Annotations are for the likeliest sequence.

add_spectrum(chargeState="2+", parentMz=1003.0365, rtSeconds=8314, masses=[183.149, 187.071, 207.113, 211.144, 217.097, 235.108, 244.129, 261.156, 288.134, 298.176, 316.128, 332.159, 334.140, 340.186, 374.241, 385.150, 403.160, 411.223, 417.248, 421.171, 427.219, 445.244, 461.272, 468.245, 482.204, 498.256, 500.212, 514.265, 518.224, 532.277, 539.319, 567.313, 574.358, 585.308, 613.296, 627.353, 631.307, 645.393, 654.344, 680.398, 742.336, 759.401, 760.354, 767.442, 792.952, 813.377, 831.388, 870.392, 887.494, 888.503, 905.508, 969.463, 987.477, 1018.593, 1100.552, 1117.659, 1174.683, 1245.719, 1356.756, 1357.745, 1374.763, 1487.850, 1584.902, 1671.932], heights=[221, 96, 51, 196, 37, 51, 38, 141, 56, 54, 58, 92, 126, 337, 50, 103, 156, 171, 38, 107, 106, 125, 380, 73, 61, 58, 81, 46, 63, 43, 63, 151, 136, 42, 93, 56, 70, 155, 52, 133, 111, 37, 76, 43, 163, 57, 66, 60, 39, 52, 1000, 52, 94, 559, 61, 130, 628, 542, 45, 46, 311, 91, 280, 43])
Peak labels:
y2: 261.156
y3: 374.241
y4: 461.272
y5: 574.358
y6: 645.393
y8: 905.508
y9: 1018.593
y10: 1117.659
y11: 1174.683
y12: 1245.719
y13: 1374.763
y14: 1487.850
y15: 1584.902
y15(2+): 792.952
y16: 1671.932
b2: 187.071
b3: 334.140
b4: 421.171
b5: 518.224
b6: 631.307
b7: 760.354
b8: 831.388
b10: 987.477
b11: 1100.552
y2-NH3: 244.129
y8-H2O: 887.494
y13-H2O: 1356.756
y13-NH3: 1357.745
b3-H2O: 316.128
b4-H2O: 403.160
b5-H2O: 500.212
b6-H2O: 613.296
b7-H2O: 742.336
b8-H2O: 813.377
b9-H2O: 870.392
b10-H2O: 969.463
int(PL-CO): 183.149
int(FS-CO): 207.113
int(PL): 211.144
int(FS-H2O): 217.097
int(FS): 235.108
int(SPL): 298.176
int(FSP): 332.159
int(PLE): 340.186
int(PLEA): 411.223
int(SPLE): 427.219
int(FSPL): 445.244
int(PLEAG): 468.245
int(PYAIS): 532.277
int(PLEAGV): 567.313
Candidates, best first:
- EGFSPLEAGVLPYAISLNK: confident
Mods: none | Elemental formula: C93H145N21O28 | Calculated monoisotopic mass: 2004.0568 Da | Matched intensity: 90% | Backbone bonds with an ion: 15 of 18 | Organism: Aquifex aeolicus | Precursor neutral mass: 2004.058 Da | Residues the ladder does not order: E1-G2, P12-Y13, N18-K19

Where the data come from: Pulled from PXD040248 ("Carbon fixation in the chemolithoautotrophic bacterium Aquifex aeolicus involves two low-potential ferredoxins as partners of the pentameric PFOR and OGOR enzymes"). In terms of species, the sample is from Aquifex aeolicus. Experimental condition: strain: VF5; material: cells; medium: SME mineral medium with H2/CO2 and thiosulfate; time: late exponential phase; extract: soluble fraction. Protein cleavage by trypsin. Instrument: Q Exactive, HCD.